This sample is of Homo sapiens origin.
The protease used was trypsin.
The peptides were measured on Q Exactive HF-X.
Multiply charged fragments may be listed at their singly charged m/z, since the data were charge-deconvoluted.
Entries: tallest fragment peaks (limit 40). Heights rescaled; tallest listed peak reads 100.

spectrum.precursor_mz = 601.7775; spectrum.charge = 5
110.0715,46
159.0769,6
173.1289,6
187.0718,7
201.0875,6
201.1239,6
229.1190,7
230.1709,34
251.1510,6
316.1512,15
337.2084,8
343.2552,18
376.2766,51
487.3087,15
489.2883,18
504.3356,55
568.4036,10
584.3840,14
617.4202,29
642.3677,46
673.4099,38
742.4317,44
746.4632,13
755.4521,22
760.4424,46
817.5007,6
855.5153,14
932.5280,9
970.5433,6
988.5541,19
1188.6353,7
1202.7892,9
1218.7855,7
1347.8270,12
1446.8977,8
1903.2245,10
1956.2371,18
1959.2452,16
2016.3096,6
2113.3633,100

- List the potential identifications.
  #1 [+229.1629]-LPSDLHPIK[+229.1629]VVEGVK[+229.1629]ELSK[+229.1629] 99%

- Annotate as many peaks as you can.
  376.28,y1 +K[+229.1629]
1218.79,y7
1347.83,y8 +E
1446.90,y9 +V
1903.22,y11 +K[+229.1629]V
2016.31,y12 +I
2113.36,y13 +P
343.26,b1 +[+229.1629]-L
642.37,b4 +PSD
755.45,b5 +L
487.31,b9+++
159.08,int(EG-CO)
173.13,int(LS-CO)
187.07,int(EG)
201.12,int(LS)
229.12,int(DL)
251.15,int(LH)
316.15,int(SDL)
568.40,int(PIK[+229.1629])
110.07,imm(H)
230.17,tag ion

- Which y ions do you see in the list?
  y1, y7, y8, y9, y11, y12 and y13.